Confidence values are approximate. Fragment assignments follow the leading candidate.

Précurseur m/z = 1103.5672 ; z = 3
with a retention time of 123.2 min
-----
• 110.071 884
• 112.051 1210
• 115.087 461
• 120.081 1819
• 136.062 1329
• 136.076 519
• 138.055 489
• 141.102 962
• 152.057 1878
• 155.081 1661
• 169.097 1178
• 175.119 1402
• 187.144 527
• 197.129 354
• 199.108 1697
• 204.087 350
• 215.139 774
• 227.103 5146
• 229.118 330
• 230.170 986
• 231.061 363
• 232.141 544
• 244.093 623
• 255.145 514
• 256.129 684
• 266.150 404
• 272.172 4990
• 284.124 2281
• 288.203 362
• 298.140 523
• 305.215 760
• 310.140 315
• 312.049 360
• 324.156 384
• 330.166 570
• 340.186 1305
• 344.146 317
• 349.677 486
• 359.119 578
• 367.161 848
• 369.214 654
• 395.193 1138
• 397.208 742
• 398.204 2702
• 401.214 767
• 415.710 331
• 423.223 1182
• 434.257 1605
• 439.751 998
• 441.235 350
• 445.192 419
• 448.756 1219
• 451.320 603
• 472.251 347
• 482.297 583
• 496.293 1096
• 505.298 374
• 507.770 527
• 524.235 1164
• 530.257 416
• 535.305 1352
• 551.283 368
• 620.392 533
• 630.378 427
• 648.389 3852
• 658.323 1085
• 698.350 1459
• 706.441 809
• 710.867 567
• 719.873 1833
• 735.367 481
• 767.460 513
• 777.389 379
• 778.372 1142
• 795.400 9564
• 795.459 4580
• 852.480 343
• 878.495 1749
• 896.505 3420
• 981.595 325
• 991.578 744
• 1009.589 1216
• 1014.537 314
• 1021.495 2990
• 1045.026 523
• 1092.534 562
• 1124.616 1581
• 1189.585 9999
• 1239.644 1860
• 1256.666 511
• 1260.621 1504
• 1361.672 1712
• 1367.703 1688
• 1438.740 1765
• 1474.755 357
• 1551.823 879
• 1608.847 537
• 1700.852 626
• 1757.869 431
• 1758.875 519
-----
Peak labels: 175.12 y1 | 272.17 y2 | 401.21 y3 | 530.26 y4 | 698.35 y6 | 349.68 y6++ | 795.40 y7 | 398.20 y7++ | 1021.50 y9 | 1092.53 y10 | 1189.59 y11 | 1260.62 y12 | 1361.67 y13 | 1474.76 y14 | 1700.85 y16 | 1757.87 y17 | 434.26 b1 | 535.31 b2 | 648.39 b3 | 795.46 b4 | 896.51 b5 | 1009.59 b6 | 1124.62 b7 | 1239.64 b8 | 1367.70 b9 | 1438.74 b10 | 1551.82 b11 | 1608.85 b12 | 255.15 y2-NH3 | 777.39 y7-H2O | 778.37 y7-NH3 | 630.38 b3-H2O | 878.50 b5-H2O | 991.58 b6-H2O | 620.39 a3 | 767.46 a4 | 981.60 a6 | 141.10 internal AP-CO | 155.08 internal GP | 169.10 internal AP | 187.14 internal TL-CO | 197.13 internal TL-H2O | 199.11 internal PE-CO | 215.14 internal TL | 227.10 internal PE | 229.12 internal LD | 231.06 internal DD | 244.09 internal DQ | 266.15 internal PAP | 284.12 internal GPE | 298.14 internal APE | 324.16 internal PEP | 330.17 internal TLD | 340.19 internal PEL | 344.15 internal LDD | 359.12 internal DDQ | 395.19 internal PAPE | 397.21 internal LGPE | 441.24 internal PELT | 445.19 internal TLDD | 524.24 internal PPAEE | 120.08 imm. F | 305.22 intact tag | 1758.88 y17 M+1
Suggested sequence: (tmtpro)-ETLFTLDDQALGPELTAPAPEPPAEEPR (very strong)
Mods: a TMTpro tag on the N-terminus
Molecular formula: C141[13C]7H231N33[15N]2O50
Calculated mass: 3307.6785 Da
Precursor mass error: +0.4 ppm
Bonds covered: 24 of 27
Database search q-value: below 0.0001
Source protein: Conserved oligomeric Golgi complex subunit 8 (COG8, Q96MW5)
Residues: 560-587
Order not fixed by the main ion series: P13-E14, P20-E21, P23-A24

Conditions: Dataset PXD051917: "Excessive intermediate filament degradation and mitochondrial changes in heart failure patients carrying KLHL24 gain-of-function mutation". The origin of the sample is Homo sapiens. The study asks how a gain-of-function mutation in the ubiquitin ligase adaptor KLHL24 causes heart failure. It compares patient-derived induced pluripotent stem cell cardiomyocytes carrying the mutation with gene-repaired isogenic controls by TMT proteomics, and patient left ventricle tissue with control tissue by label-free proteomics. Enzymatic digestion was performed using trypsin. Instrument: Orbitrap Exploris 480 (fragmentation by HCD).